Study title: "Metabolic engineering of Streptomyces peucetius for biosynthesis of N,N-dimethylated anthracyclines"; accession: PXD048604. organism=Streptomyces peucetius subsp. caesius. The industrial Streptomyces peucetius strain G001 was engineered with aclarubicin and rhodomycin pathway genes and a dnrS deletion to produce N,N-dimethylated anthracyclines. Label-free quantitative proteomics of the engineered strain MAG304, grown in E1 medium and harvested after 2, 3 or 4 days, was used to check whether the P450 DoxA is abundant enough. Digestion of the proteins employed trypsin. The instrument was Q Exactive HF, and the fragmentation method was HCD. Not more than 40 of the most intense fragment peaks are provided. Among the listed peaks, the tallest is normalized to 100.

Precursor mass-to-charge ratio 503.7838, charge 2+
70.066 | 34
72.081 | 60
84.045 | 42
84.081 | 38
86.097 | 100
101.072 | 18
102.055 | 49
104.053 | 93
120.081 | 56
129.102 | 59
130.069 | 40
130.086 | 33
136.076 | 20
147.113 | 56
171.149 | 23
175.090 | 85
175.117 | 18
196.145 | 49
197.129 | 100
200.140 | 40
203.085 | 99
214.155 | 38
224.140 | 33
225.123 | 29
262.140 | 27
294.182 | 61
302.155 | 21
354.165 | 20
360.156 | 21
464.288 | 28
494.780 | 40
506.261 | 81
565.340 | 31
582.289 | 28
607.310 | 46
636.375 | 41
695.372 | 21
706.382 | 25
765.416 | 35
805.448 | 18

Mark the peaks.
147.113 y1 +K; 294.182 y2 +F; 464.288 y4 +GL; 565.340 y5 +T; 636.375 y6 +A; 765.416 y7 +E; 129.102 y1-H2O; 130.086 y1-NH3; 224.140 b2-H2O; 225.123 b2-NH3; 354.165 b3-NH3; 582.289 b6-H2O; 695.372 b7-H2O; 101.072 a1; 214.155 a2; 494.780 parent-H2O(2+); 84.045 immonium E-H2O; 84.081 immonium K-NH3; 86.097 immonium L/I; 102.055 immonium E; 120.081 immonium F

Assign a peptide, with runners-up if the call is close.
QLEATGLFK, probability 99%
Probable second peptide in the scan: MAVVTPFDK/2 at m/z 504.27, with 203.085 b2; 262.140 y2; 302.155 b3; 506.261 y4; 607.310 y5; 706.382 y6; 805.448 y7